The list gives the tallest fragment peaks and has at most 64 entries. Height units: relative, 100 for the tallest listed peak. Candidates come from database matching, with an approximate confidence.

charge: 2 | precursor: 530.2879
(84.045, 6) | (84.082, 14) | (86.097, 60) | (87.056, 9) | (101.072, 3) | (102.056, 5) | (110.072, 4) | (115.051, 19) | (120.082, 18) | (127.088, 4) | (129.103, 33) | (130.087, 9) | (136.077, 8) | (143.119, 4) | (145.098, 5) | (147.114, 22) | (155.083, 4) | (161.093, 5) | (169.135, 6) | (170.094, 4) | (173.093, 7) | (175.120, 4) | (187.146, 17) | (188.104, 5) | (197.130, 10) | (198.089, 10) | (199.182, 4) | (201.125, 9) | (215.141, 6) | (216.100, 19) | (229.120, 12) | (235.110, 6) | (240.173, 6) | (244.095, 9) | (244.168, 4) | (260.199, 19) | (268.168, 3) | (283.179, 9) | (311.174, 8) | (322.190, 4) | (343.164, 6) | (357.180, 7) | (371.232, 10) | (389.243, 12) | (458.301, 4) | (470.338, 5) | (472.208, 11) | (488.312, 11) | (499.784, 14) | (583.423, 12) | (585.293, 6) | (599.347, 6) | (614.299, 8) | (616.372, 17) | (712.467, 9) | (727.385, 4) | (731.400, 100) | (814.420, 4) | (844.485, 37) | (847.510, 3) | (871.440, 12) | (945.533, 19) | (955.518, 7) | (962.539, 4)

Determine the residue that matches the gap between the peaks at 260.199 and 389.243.
The interval measures 129.044 and matches glutamate (E), residue mass 129.043.

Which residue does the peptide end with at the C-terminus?
Lysine, K.

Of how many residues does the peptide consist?
9 residues in total.

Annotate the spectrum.
84.045 = imm(E-18), 84.082 = imm(K-17), 86.097 = imm(L/I), 87.056 = a1, 102.056 = imm(E), 129.103 = y1-18, 130.087 = y1-17, 147.114 = y1, 187.146 = TI-28 internal, 188.104 = a2, 197.130 = TI-18 internal, 198.089 = b2-18, 201.125 = IN[Deamidated]-28 internal, 215.141 = TI internal, 216.100 = b2, 229.120 = IN[Deamidated] internal, 260.199 = y2, 311.174 = b3-18, 343.164 = IN[Deamidated]N internal, 357.180 = NLE internal, 371.232 = y3-18, 389.243 = y3, 472.208 = N[Deamidated]NLE internal, 599.347 = y5-17, 616.372 = y5, 731.400 = y6, 844.485 = y7, 945.533 = y8

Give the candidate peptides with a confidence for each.
NTIN[Deamidated]NLEIK (confidence 98%)

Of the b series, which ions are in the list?
b2.

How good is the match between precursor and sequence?
m/z calculated: 530.2877. Resulting error: +0.4 ppm.

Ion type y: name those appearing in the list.
y1, y2, y3, y5, y6, y7 and y8.